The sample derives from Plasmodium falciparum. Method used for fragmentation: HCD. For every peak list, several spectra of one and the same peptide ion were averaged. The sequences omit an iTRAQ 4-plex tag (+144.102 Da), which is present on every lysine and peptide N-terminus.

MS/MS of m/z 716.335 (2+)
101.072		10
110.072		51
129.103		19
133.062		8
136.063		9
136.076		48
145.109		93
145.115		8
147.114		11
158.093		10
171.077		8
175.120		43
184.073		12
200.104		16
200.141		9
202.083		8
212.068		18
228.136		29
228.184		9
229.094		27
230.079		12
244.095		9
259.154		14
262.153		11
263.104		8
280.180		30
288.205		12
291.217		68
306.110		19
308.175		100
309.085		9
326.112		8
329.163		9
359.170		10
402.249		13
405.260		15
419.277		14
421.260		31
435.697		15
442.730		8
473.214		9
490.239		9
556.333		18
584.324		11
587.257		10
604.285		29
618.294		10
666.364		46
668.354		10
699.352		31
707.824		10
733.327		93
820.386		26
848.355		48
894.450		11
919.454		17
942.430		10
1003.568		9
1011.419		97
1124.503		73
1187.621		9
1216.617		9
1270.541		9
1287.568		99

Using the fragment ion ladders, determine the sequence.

Neutral precursor mass: 1430.655 Da, from m/z 716.335 at charge 2+.

Take water plus a proton (19.018) as the start and read the y series from the C-terminus:
y1 175.120: +156.102 = R
y2 262.153: +87.033 = S
y4 490.239: +228.086 = a mass that would fit M + P, or N + N
y5 604.285: +114.046 = N
y6 733.327: +129.042 = E
y7 848.355: +115.028 = D
y8 1011.419: +163.064 = Y
y9 1124.503: +113.084 = L/I
Beyond the last y ion, up to the whole peptide (MH+): 307.16 = Y with the terminal +144.10

b series read N-terminus first; origin at a proton (1.007):
b1 308.175: +307.168 = Y with the terminal +144.10
b2 421.260: +113.085 = L/I
b3 584.324: +163.064 = Y
b4 699.352: +115.028 = D
b6 942.430: +243.078 = a mass that would fit D + Q, or E + N

Sequence with mass gaps: YLYDEN[gap 228.086]SR. Read L as L or I.

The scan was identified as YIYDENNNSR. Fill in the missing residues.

228.086 Da is NN, whose residues add up to 228.086.
The whole peptide comes to 1430.655 Da, against 1430.655 measured.

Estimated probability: 99%
Ion assignments:
136.076	Imm-Y
145.109	cleaved tag
158.093	y1-NH3
175.120	y1
184.073	internal NS-H2O
202.083	internal NS
229.094	internal NN
244.095	internal EN
262.153	y2
280.180	a1
308.175	b1
359.170	y3-NH3
421.260	b2
473.214	y4-NH3
490.239	y4
556.333	a3
584.324	b3
587.257	y5-NH3
604.285	y5
699.352	b4
707.824	prec-NH3^2+
733.327	y6
848.355	y7
942.430	b6
1011.419	y8
1124.503	y9